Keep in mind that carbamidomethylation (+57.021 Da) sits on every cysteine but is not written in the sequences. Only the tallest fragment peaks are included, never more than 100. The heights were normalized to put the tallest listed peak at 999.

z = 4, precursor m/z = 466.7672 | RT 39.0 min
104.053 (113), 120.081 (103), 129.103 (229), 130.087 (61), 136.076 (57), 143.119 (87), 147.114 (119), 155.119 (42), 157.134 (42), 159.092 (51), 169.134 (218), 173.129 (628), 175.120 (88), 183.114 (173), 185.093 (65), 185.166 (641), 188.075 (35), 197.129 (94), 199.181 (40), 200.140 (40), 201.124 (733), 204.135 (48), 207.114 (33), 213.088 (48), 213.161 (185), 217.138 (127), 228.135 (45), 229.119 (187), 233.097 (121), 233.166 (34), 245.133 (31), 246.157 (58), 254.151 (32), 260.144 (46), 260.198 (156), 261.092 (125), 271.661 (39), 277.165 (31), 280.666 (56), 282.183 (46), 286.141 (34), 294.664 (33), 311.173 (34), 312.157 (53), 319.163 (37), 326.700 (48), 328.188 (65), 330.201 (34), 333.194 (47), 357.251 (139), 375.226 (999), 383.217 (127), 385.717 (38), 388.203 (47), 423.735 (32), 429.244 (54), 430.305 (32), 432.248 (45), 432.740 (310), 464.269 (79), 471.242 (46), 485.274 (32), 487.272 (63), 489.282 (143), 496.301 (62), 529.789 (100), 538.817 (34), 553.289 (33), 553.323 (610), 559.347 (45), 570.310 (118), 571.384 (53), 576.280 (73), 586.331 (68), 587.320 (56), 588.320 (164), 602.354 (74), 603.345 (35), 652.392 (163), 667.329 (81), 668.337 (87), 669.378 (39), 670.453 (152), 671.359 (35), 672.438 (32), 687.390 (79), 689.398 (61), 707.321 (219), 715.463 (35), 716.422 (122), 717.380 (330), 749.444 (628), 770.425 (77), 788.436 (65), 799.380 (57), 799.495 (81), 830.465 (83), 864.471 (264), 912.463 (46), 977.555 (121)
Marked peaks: 175.12 -> y1 +R; 246.16 -> y2 +A; 383.22 -> y3 +H; 496.30 -> y4 +L; 553.32 -> y5 +G; 277.17 -> y5++; 652.39 -> y6 +V; 326.70 -> y6++; 749.44 -> y7 +P; 375.23 -> y7++; 864.47 -> y8 +D; 432.74 -> y8++; 977.56 -> y9 +I; 489.28 -> y9++; 538.82 -> y10++ +V; 689.40 -> y13++ +TVT; 260.14 -> b2 +MK; 388.20 -> b3 +Q; 487.27 -> b4 +V; 588.32 -> b5 +T; 294.66 -> b5++; 687.39 -> b6 +V; 788.44 -> b7 +T; 423.74 -> y8-H2O++; 570.31 -> b5-H2O; 669.38 -> b6-H2O; 770.43 -> b7-H2O; 385.72 -> b7-H2O++; 254.15 -> PVG internal; 312.16 -> DPV internal; 328.19 -> VID internal; 104.05 -> M immonium
What it could be:
* MKQVTVTVIDPVGLHAR (99%)
Modified residues: none
Calculated mass: 1863.0400 Da
Precursor error: -0.2 ppm
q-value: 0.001
Observed mass: 1863.040 Da
Order not fixed by the main ion series: M1-K2

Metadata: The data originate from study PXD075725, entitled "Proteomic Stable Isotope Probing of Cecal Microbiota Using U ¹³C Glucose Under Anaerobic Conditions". Recorded for this sample: organism: mouse cecal microbiota; treatment: 100% U-13C glucose labelling; medium: deoxygenated M9 medium with 0.3 g/L sodium thioglycolate; setting: anaerobic incubation. Cleavage enzyme: trypsin. MS instrument: Orbitrap Fusion Lumos | fragmentation: HCD.